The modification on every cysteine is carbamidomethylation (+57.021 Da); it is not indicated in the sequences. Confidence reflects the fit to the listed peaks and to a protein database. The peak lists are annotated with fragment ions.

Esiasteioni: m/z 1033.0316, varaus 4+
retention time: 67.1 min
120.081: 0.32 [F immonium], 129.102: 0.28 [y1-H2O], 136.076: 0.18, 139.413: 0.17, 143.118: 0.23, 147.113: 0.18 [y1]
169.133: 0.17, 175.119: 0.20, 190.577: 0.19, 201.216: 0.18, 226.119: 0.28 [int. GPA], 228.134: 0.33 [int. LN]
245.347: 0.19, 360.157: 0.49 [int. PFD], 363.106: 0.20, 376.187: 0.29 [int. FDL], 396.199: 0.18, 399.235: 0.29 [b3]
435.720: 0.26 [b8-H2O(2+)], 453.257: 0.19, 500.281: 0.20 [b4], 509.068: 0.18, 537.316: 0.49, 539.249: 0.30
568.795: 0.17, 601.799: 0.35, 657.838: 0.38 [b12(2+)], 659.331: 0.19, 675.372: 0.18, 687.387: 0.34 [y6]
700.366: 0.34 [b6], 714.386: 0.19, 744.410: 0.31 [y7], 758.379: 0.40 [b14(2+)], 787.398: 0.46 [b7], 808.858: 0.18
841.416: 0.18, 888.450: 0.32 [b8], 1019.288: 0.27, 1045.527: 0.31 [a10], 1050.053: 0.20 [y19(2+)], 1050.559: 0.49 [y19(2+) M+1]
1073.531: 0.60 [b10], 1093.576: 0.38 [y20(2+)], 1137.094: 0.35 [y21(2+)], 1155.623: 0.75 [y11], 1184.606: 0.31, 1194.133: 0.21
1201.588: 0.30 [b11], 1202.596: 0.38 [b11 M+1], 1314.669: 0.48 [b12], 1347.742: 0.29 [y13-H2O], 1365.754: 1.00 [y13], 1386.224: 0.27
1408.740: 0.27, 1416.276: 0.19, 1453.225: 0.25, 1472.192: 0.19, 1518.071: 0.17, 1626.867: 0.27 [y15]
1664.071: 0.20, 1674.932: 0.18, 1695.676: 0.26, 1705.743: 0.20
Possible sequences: {"RLETEASTGQQLNSLNLSSPFDLNFPLPGEKGPACLVK selected as M+1": "favoured, 80%", "RLETEASTGQQLNSLN(+0.98)LSSPFDLNFPLPGEKGPACLVK": "outside chance, 10%"}
Protein's organism: Homo sapiens; Measured neutral mass: 4128.097 Da (M+1 peak)

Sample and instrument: Material from Homo sapiens was analysed. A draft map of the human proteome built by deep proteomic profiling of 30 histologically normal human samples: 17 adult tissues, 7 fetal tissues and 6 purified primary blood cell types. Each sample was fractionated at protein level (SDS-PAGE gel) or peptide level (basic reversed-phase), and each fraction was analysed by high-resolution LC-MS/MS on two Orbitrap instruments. Sample conditions: clinical group: histologically normal; time: fetal; material: ovary; extract: basic reversed-phase peptide fractionation; method: basic reversed-phase fractionation, LTQ Orbitrap Elite; fraction: 02. Proteins were cut into peptides with trypsin. Fragmentation was carried out by HCD.